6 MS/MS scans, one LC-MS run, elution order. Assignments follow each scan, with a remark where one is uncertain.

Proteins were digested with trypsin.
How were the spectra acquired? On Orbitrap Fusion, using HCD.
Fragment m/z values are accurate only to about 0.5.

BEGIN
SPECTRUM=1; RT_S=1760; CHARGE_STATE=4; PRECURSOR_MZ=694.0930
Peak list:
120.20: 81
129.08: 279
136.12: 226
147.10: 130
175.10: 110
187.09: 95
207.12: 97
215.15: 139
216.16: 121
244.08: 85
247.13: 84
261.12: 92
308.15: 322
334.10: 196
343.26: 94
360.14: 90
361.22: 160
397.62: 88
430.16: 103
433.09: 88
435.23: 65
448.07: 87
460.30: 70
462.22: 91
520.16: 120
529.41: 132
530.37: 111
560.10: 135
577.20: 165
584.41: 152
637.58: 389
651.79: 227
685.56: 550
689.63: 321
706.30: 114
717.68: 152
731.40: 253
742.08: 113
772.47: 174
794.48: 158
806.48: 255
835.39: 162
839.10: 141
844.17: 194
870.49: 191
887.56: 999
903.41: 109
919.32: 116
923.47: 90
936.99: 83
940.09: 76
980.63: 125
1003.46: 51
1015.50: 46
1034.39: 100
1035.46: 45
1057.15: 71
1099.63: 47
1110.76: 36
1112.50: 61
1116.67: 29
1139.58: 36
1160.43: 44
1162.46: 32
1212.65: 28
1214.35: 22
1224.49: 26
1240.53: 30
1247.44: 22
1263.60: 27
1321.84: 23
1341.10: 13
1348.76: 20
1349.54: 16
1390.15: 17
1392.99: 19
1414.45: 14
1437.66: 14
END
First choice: RSMVMTEAQKESTAYHEAGHAIIGR (98%)
Theoretical neutral mass: 2772.3436 Da
Residues whose order the peaks leave open: R1-S2, M3-T6, A8-Q9, S12-H16, A18-H20, A21-G24
Annotated peaks:
129.08,a1
136.12,Y immonium
175.10,y1
215.15,y2-NH3
244.08,b2
462.22,y9(2+)
529.41,y5
637.58,b11-H2O(2+)
706.30,b6
731.40,b13-H2O(2+)
742.08,y14(2+)
794.48,y8
806.48,y15(2+)
835.39,b7
844.17,y23(3+)
870.49,y16(2+)
923.47,y9
1034.39,b9
1035.46,b9 iso1
1162.46,b10

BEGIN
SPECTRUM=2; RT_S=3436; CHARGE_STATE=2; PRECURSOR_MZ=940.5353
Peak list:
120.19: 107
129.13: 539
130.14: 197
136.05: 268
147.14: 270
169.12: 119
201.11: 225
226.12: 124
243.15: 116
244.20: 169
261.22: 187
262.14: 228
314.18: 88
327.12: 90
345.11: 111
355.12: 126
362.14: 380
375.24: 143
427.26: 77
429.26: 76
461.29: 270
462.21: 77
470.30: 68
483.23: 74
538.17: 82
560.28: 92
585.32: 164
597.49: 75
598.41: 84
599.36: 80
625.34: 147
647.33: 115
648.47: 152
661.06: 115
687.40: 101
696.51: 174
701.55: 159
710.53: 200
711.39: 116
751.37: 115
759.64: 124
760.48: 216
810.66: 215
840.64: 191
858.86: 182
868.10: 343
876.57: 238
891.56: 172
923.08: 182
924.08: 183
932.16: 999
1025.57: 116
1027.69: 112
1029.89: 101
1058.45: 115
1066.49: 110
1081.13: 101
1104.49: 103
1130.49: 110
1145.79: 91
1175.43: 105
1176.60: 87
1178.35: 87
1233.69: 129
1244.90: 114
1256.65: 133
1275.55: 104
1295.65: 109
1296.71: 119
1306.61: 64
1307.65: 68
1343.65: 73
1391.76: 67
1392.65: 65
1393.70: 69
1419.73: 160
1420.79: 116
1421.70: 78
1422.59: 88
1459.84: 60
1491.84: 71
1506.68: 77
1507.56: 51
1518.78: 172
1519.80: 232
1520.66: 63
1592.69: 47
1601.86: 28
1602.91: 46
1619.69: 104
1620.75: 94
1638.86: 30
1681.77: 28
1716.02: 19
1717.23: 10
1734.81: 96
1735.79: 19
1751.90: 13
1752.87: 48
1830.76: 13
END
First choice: KILDDLRHLESVVTNK (99%)
Theoretical neutral mass: 1879.0527 Da
Residues whose order the peaks leave open: L3-D4, L6-E10
Annotated peaks:
129.13,y1-H2O
147.14,y1
243.15,y2-H2O
244.20,y2-NH3
261.22,y2
345.11,y3-NH3
362.14,y3
461.29,y4
462.21,y4 iso1
470.30,b4
560.28,y5
585.32,b5
647.33,y6
648.47,y11(2+)
661.06,b11(2+)
710.53,b12(2+)
810.66,b14(2+)
876.57,y15(2+)
1233.69,b10
1295.65,y11
1391.76,a12
1393.70,y12-NH3
1419.73,b12
1420.79,b12 iso1
1518.78,b13
1601.86,b14-H2O
1602.91,b14-NH3
1638.86,y14
1716.02,b15-H2O
1751.90,y15

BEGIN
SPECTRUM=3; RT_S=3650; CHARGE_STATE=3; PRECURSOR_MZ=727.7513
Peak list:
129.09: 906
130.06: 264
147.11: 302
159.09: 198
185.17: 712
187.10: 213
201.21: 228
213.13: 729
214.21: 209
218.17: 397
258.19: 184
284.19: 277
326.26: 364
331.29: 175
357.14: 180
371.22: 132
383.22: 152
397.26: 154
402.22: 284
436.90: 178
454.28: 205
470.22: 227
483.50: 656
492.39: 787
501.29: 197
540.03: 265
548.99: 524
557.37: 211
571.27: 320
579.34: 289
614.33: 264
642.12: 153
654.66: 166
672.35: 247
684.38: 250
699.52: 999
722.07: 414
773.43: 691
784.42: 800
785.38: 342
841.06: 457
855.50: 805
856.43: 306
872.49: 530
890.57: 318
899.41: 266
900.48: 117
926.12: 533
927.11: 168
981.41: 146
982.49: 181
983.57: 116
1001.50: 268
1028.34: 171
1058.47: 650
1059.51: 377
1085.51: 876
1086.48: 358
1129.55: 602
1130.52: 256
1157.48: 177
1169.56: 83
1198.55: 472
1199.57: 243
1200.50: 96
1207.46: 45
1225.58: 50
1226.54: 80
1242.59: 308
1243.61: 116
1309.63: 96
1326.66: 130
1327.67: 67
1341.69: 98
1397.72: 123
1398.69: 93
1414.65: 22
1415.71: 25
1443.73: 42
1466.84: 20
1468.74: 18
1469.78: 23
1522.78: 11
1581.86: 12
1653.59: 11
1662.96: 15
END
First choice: TRVSLGLKQLGEDPWVAIAK (98%)
Theoretical neutral mass: 2180.2317 Da
Residues whose order the peaks leave open: T1-R2, S4-L5, L7-K8, G11-E12, P14-W15
Annotated peaks:
129.09,y1-H2O
147.11,y1
159.09,W immonium
218.17,y2
258.19,b2
331.29,y3
357.14,b3
402.22,y4
492.39,b9(2+)
501.29,y5
540.03,b10-H2O(2+)
548.99,b10(2+)
557.37,b5
614.33,b6
642.12,b12(2+) or y18(3+)
699.52,b13(2+)
722.07,prec-H2O(3+)
784.42,y7
785.38,y7 iso1
841.06,b15(2+)
855.50,b8
856.43,b8 iso1
890.57,b16(2+)
899.41,y8
900.48,y8 iso1
926.12,b17(2+)
982.49,b18(2+)
1085.51,y10
1086.48,y10 iso1
1198.55,y11
1199.57,y11 iso1
1309.63,y12-NH3
1326.66,y12
1327.67,y12 iso1
1397.72,b13
1398.69,b13 iso1

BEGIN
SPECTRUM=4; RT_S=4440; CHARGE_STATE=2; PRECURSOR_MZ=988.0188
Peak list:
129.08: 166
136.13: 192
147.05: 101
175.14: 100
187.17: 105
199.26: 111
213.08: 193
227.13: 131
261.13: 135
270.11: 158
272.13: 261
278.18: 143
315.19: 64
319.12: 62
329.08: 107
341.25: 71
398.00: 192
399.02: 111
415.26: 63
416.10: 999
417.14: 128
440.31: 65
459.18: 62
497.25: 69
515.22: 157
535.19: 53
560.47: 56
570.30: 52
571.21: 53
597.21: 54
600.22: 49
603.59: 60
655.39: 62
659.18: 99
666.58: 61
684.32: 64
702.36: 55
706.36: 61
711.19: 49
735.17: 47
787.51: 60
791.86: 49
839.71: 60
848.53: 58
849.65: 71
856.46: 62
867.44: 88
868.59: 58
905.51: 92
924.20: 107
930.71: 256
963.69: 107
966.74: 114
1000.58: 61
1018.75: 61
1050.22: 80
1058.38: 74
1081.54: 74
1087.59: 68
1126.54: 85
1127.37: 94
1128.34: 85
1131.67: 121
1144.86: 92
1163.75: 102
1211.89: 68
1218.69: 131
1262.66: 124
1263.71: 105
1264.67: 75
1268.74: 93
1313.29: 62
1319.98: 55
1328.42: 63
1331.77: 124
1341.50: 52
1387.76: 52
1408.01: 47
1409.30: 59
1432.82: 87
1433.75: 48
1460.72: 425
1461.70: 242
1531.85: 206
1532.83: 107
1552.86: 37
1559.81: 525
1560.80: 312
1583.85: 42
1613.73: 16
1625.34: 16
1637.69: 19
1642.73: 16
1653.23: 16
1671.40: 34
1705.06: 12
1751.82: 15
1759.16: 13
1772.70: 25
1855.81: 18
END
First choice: LIQTVRGVGYMLEVPDGQ (99%)
Theoretical neutral mass: 1974.0244 Da
Residues whose order the peaks leave open: Q3-V8, G9-Y10, D16-G17
Annotated peaks:
129.08,y1-H2O
136.13,Y immonium
147.05,y1
199.26,a2
227.13,b2
319.12,y3
416.10,y4
417.14,y4 iso1
497.25,y5-H2O
515.22,y5
867.44,b8
868.59,b8 iso1
1087.59,b10
1218.69,b11
1331.77,b12
1460.72,b13
1461.70,b13 iso1
1531.85,a14
1559.81,b14
1560.80,b14 iso1

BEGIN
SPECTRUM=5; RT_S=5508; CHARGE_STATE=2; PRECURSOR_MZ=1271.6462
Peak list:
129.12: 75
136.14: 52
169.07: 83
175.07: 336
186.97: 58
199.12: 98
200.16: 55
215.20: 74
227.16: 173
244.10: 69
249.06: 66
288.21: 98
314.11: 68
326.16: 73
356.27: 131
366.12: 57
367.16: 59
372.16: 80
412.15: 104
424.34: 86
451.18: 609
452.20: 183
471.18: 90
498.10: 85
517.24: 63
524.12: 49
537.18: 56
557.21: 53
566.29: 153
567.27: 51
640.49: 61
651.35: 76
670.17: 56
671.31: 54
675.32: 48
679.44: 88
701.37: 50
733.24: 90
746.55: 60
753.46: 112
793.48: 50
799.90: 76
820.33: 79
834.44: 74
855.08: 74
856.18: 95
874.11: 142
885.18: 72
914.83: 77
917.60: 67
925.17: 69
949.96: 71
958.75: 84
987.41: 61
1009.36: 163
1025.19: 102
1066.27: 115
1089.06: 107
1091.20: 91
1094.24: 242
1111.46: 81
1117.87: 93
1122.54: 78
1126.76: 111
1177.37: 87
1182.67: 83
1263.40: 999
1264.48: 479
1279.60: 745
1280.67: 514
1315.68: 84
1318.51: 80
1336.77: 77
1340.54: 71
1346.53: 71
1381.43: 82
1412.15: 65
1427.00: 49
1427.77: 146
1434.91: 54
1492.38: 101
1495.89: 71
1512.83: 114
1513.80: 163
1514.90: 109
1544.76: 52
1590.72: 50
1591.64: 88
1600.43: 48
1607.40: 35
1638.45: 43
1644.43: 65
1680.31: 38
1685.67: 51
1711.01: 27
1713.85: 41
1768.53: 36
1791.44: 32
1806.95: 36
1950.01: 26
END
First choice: ILEITPERVIDFSGNYEDYLR (99%)
Theoretical neutral mass: 2541.2751 Da
Residues whose order the peaks leave open: I4-E7, I10-D11, F12-S13, G14-E17
Annotated peaks:
136.14,Y immonium
175.07,y1
199.12,a2
227.16,b2
288.21,y2
356.27,b3
451.18,y3
452.20,y3 iso1
566.29,y4
567.27,y4 iso1
746.55,y12(2+)
874.11,y14(2+)
1094.24,y18(2+)
1263.40,y10
1264.48,y10 iso1
1279.60,b11
1280.67,b11 iso1
1495.89,b13-H2O
1513.80,b13
1514.90,b13 iso1
1590.72,y13

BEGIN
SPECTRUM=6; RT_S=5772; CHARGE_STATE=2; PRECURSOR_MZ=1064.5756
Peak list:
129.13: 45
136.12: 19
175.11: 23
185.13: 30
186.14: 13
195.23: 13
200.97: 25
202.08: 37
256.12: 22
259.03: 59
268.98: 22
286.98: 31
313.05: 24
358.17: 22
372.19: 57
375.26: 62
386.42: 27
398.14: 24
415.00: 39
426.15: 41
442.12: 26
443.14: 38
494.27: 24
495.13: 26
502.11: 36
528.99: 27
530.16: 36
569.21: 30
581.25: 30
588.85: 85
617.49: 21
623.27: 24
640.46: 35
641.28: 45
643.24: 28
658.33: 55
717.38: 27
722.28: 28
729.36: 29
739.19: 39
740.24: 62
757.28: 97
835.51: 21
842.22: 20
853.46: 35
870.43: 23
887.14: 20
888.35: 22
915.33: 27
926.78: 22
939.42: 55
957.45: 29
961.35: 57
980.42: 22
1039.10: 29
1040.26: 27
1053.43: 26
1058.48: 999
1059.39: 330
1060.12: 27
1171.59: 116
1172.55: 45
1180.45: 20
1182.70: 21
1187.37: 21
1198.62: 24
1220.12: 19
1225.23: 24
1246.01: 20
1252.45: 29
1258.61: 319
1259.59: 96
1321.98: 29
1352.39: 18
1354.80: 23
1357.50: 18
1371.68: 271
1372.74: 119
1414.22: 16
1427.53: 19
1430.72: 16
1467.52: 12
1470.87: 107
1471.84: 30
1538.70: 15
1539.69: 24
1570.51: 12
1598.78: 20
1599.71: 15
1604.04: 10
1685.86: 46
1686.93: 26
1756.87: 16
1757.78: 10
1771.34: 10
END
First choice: NSGLASQVISLPPFQVDLSR (50%); else NSGLASQVISIPPFQVDLSR (50%)
Annotated peaks for the first candidate:
175.11,y1
185.13,b2-NH3
202.08,b2
259.03,b3
358.17,y3-NH3
372.19,b4
375.26,y3
426.15,b5-NH3
443.14,b5
502.11,a6
530.16,b6
641.28,b7-NH3
658.33,b7
717.38,y6
729.36,a8
740.24,b8-NH3
757.28,b8
853.46,b9-NH3
870.43,b9
939.42,b10-H2O
957.45,b10
961.35,y8
1053.43,b11-NH3
1058.48,y9
1059.39,y9 iso1
1171.59,y10
1172.55,y10 iso1
1258.61,y11
1259.59,y11 iso1
1371.68,y12
1372.74,y12 iso1
1470.87,y13
1471.84,y13 iso1
1539.69,b15
1598.78,y14
1599.71,y14 iso1
1685.86,y15
1686.93,y15 iso1